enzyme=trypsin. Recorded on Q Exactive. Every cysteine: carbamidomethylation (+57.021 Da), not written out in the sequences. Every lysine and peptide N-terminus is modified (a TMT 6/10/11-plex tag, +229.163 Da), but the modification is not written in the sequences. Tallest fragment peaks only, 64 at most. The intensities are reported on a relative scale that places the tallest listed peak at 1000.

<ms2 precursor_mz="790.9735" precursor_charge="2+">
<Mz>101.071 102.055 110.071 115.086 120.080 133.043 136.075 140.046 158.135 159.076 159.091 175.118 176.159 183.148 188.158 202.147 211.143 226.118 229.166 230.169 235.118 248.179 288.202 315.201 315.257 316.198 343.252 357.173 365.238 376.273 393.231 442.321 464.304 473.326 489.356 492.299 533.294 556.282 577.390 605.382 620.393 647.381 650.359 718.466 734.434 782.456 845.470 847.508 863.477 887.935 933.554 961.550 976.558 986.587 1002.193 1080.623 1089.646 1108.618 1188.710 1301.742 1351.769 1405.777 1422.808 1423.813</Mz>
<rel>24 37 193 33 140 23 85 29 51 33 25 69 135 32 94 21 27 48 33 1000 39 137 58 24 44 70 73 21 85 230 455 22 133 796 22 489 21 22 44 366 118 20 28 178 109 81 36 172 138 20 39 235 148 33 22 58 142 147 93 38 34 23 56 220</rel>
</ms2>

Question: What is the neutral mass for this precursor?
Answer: With 1.00728 as the proton mass, (m/z − 1.00728) × 2 = 1579.932 Da.

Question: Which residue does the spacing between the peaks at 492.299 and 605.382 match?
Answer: A difference of 113.083 is observed; it matches leucine or isoleucine (L/I), residue mass 113.084.

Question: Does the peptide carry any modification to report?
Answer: No reportable modification.

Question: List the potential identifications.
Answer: YVILENFPK
Conf.: 99%
Other possibilities: none in contention

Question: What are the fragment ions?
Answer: {"Imm-E": 102.055, "Imm-F": 120.080, "Imm-Y": 136.075, "whole tag": 230.169, "internal-LEN": 357.173, "a1": 365.238, "y1": 376.273, "b1": 393.231, "a2": 464.304, "y2": 473.326, "b2": 492.299, "a3": 577.390, "b3": 605.382, "y3": 620.393, "b4": 718.466, "y4": 734.434, "p-17^2": 782.456, "y5-18": 845.470, "b5": 847.508, "y5": 863.477, "a6": 933.554, "b6": 961.550, "y6": 976.558, "a7": 1080.623, "y7": 1089.646, "b7": 1108.618, "y8": 1188.710}

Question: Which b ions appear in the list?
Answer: b1, b2, b3, b4, b5, b6 and b7.

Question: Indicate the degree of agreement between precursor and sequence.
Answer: theoretical_mz=790.9763; error=-3.5 ppm.

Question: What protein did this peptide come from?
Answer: Uncharacterized protein (NEMVEDRAFT_v1g188797, A7SE80), residues 531 to 539.

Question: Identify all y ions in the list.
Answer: y1, y2, y3, y4, y5, y6, y7 and y8.